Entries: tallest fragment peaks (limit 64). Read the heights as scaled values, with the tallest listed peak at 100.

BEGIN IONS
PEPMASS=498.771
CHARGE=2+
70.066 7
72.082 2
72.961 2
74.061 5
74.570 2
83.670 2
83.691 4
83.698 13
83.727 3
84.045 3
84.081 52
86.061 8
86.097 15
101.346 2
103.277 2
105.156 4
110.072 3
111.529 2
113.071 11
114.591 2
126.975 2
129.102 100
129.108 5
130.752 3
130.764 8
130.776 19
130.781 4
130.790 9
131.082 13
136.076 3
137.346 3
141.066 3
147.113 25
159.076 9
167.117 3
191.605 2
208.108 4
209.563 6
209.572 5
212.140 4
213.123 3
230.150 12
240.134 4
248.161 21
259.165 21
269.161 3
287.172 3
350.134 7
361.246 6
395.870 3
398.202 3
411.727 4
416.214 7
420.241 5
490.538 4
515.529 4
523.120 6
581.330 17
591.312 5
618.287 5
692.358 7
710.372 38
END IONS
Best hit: GTKEGYLTK
Chance of being right: 0.99
PTMs: none
Monoisotopic mass: 995.5288 Da
Intensity explained: 63%
Bond coverage: 6 of 8
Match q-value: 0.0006
Observed mass: 995.527 Da
Residues whose order the peaks leave open: G1-T2, G5-Y6
Labelled peaks: T immonium = 74.061; E-H2O immonium = 84.045; K-NH3 immonium = 84.081; L/I immonium = 86.097; y1-H2O = 129.102; a2 = 131.082; Y immonium = 136.076; b2-H2O = 141.066; y1 = 147.113; b2 = 159.076; y2-H2O = 230.150; y2 = 248.161; b3-H2O = 269.161; b3 = 287.172; internal EGY = 350.134; y3 = 361.246; b4-H2O = 398.202; b4 = 416.214; y5 = 581.330; b6-H2O = 618.287; y6-H2O = 692.358; y6 = 710.372

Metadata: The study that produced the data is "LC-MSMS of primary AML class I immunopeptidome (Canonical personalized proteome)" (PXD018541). Taxonomy: Homo sapiens. No protease was added before measurement. For these measurements the instrument was Q Exactive HF.